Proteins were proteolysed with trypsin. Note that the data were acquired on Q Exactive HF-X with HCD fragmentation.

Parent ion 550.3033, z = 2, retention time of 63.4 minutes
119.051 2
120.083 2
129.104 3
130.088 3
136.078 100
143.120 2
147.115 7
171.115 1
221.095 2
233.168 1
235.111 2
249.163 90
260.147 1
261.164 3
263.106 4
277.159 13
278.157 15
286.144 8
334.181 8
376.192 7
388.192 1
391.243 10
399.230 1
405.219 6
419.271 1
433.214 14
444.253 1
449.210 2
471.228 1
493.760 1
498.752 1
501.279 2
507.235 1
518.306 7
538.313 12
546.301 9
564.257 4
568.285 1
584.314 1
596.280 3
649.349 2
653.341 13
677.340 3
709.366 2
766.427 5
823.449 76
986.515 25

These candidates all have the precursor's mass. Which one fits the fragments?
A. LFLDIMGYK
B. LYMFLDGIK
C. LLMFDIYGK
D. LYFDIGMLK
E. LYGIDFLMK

Answer: E
How many b and y ions does each candidate match? 4 for A, 5 for B, 3 for C, 7 for D and 12 for E.

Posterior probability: 0.99
Assigned peaks: imm(F) = 120.083; y1-H2O = 129.104; y1-NH3 = 130.088; imm(Y) = 136.078; GI-CO internal = 143.120; y1 = 147.115; GI internal = 171.115; YG internal = 221.095; FL-CO internal = 233.168; DF-CO internal = 235.111; a2 = 249.163; y2-H2O = 260.147; FL internal = 261.164; DF internal = 263.106; b2 = 277.159; y2 = 278.157; GID internal = 286.144; b3 = 334.181; IDF internal = 376.192; y3 = 391.243; GIDF internal = 433.214; YGID internal = 449.210; y8²⁺ = 493.760; DFLM internal = 507.235; y4 = 538.313; y5 = 653.341; b6 = 709.366; y6 = 766.427; y7 = 823.449; y8 = 986.515